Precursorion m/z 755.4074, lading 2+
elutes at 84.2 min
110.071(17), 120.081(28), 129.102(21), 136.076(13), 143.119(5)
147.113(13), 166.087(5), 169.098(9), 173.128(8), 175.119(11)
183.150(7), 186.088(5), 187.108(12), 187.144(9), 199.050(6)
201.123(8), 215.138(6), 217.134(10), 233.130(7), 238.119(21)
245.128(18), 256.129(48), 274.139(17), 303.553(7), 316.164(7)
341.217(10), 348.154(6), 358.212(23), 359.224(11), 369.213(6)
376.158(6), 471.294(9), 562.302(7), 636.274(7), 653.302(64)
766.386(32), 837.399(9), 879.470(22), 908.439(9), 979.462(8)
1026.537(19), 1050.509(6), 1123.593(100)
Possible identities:
- VSSLPFLLPYW(+31.99)R | fairly high
Calculated monoisotopic mass: 1508.8028 Da; Matched intensity: 71%; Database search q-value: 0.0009; From protein: Isoamyl acetate-hydrolyzing esterase 1 homolog (IAH1, Q3SZ16); Protein's organism: Bos taurus; Observed mass: 1508.800 Da
Fragment matches: [(1123.593, "y8"), (653.302, "y4"), (256.129, "b3-H2O"), (766.386, "y5"), (120.081, "imm(F)"), (358.212, "internal LPF"), (879.470, "y6"), (1026.537, "y7"), (245.128, "internal PF"), (274.139, "b3"), (136.076, "imm(Y)"), (187.108, "b2"), (175.119, "y1"), (217.134, "internal PF-CO"), (169.098, "b2-H2O"), (471.294, "internal LPFL"), (201.123, "internal SL"), (173.128, "internal SL-CO"), (562.302, "y8 2+"), (636.274, "y4-NH3"), (369.213, "b4-H2O"), (376.158, "y2-NH3")]

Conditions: Sample: Bos taurus. Conditions of this sample: strain: German Holstein; material: kidney cortex and medulla; medium: total mixed ration, 15% crude protein. The proteins underwent trypsin digestion. Run on Q Exactive HF.